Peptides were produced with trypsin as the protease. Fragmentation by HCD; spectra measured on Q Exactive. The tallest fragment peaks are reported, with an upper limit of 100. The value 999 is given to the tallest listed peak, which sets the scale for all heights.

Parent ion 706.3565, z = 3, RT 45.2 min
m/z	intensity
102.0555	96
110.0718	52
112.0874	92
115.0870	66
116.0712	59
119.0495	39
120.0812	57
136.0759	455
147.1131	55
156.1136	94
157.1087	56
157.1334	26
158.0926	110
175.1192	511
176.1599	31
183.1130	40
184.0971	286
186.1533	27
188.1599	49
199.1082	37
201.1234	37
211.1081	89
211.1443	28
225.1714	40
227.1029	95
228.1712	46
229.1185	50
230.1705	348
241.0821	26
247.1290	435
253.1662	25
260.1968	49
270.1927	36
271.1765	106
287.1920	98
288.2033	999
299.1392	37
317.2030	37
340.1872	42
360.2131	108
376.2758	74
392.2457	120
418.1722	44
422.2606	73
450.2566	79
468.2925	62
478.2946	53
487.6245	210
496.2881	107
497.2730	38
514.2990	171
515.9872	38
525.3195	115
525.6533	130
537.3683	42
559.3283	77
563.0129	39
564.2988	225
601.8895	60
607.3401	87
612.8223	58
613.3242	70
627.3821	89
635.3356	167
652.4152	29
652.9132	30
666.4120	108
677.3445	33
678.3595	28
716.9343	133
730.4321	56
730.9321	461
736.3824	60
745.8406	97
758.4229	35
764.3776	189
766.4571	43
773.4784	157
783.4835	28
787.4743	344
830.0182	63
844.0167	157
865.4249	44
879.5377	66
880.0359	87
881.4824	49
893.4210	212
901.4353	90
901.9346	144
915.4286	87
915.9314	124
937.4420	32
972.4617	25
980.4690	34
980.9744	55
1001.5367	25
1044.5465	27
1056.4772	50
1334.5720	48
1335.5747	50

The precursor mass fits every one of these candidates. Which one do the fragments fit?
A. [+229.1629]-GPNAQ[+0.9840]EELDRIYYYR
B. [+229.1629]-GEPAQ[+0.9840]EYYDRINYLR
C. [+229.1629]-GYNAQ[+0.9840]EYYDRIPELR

C = [+229.1629]-GYNAQ[+0.9840]EYYDRIPELR.

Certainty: very strong, 99%
Explained peaks: {"102.06": "Imm-E", "112.09": "Imm-R-17", "136.08": "Imm-Y", "157.11": "y1-18", "158.09": "y1-17", "175.12": "y1", "199.11": "int(PE-28)", "211.14": "int(IP)", "227.10": "int(PE)", "230.17": "cleaved tag", "270.19": "y2-18", "271.18": "y2-17", "287.19": "b1", "288.20": "y2", "340.19": "int(IPE)", "392.25": "y6^2", "422.26": "a2", "450.26": "b2", "496.29": "y4-18", "497.27": "y4-17", "514.30": "y4", "564.30": "b3", "607.34": "a4", "612.82": "y9^2", "613.32": "y9^2 13C", "627.38": "y5", "635.34": "b4", "677.34": "y10^2", "736.38": "a5", "745.84": "b10^2", "764.38": "b5", "766.46": "y6-17", "783.48": "y6", "865.42": "a6", "881.48": "y7-17", "893.42": "b6", "915.43": "b13^2", "915.93": "y14^2", "1044.55": "y8-17", "1056.48": "b7", "1334.57": "b9", "1335.57": "b9 13C"}